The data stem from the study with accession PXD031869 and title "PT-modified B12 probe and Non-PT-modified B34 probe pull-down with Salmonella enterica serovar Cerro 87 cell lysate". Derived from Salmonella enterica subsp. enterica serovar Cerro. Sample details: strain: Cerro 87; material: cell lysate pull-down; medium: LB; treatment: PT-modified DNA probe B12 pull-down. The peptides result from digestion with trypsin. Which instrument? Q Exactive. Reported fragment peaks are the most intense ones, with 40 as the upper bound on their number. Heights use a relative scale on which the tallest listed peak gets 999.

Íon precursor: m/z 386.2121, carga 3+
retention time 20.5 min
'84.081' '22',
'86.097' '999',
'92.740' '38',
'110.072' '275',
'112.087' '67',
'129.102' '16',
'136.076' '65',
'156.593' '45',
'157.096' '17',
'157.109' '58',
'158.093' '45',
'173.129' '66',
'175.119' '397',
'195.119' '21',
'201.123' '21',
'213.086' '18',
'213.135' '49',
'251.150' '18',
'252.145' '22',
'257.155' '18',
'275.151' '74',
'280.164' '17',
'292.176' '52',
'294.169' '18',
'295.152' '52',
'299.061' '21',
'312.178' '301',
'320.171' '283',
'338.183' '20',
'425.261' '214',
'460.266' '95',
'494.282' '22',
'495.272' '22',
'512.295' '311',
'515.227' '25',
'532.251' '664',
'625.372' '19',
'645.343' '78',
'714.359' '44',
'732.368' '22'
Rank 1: RYPDLSLHR [99%]
PTMs: none
Formula: C51H81N17O14
Monoisotopic mass: 1155.6149 Da
Error: -0.4 ppm
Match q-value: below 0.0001
Observed mass: 1155.614 Da
Order not shown by the fragments: R1-Y2, P3-D4
Identified fragments: Imm-L/I at 86.097, Imm-H at 110.072, Imm-R-NH3 at 112.087, Imm-Y at 136.076, y_2(2+) at 156.593, y_2(2+) isotope at 157.096, y_1-H2O at 157.109, y_1-NH3 at 158.093, int LS-CO at 173.129, y_1 at 175.119, int LS at 201.123, int PD at 213.086, y_3(2+) at 213.135, int LH at 251.150, a_2 at 292.176, y_2-H2O at 294.169, y_2-NH3 at 295.152, y_2 at 312.178, b_2 at 320.171, int SLH at 338.183, y_3 at 425.261, y_4-H2O at 494.282, y_4-NH3 at 495.272, y_4 at 512.295, b_4-NH3 at 515.227, b_4 at 532.251, b_6-H2O at 714.359, b_6 at 732.368